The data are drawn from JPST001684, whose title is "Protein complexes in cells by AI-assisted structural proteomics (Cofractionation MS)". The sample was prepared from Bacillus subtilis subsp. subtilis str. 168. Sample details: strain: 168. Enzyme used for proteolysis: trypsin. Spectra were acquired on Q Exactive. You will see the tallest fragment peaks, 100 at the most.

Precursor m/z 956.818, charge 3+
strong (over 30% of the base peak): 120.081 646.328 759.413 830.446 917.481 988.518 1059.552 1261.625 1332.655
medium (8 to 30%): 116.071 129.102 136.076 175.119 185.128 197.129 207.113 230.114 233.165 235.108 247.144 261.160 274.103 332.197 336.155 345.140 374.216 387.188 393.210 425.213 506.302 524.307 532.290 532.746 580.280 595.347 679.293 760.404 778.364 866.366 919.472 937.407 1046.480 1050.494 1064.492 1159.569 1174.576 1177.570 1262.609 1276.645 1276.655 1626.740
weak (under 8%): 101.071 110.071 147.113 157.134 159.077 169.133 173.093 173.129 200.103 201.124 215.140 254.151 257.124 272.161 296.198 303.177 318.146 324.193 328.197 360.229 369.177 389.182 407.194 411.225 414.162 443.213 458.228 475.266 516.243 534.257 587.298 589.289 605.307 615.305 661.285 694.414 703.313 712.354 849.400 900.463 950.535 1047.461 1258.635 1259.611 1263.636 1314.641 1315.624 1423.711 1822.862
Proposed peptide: YATAEE[+14.0157]VANTIVFLASDAASAINGTAQR (45%); YATAE[+14.0157]EVANTIVFLASDAASAINGTAQR (45%)
The doubt is over which residue is modified.
Protein match: Uncharacterized oxidoreductase YvrD (yvrD, O34782)
Protein positions: 227-254
Assigned peaks for the first candidate: y1 (175.119), y2 (303.177), y3 (374.216), y4 (475.266), y5 (532.290), y6 (646.328), y7 (759.413), y8 (830.446), y9 (917.481), y10 (988.518), y11 (1059.552), y12 (1174.576), y13 (1261.625), y14 (1332.655), b2 (235.108), b3 (336.155), b4 (407.194), b6 (679.293), b7 (778.364), b8 (849.400), b10 (1064.492), b11 (1177.570), b12 (1276.645), b13 (1423.711), y9-17 (900.463), y14-18 (1314.641), y14-17 (1315.624), b3-18 (318.146), b4-18 (389.182), b6-18 (661.285), b10-18 (1046.480), b10-17 (1047.461), b11-18 (1159.569), b12-18 (1258.635), b12-17 (1259.611), a2 (207.113), internal LA-28 (157.134), internal AS (159.077), internal AT (173.093), internal LA (185.128), internal TI-18 (197.129), internal AQ (200.103), internal TI (215.140), internal AAS (230.114), internal FL-28 (233.165), internal VF (247.144), internal LAS-18 (254.151), internal FL (261.160), internal LAS (272.161), internal ASD (274.103), internal FLA (332.197), internal ASDA (345.140), internal IVF (360.229), internal LASD (387.188), internal AEE[+14.0157]V (443.213), immonium Q (101.071), immonium F (120.081), immonium Y (136.076)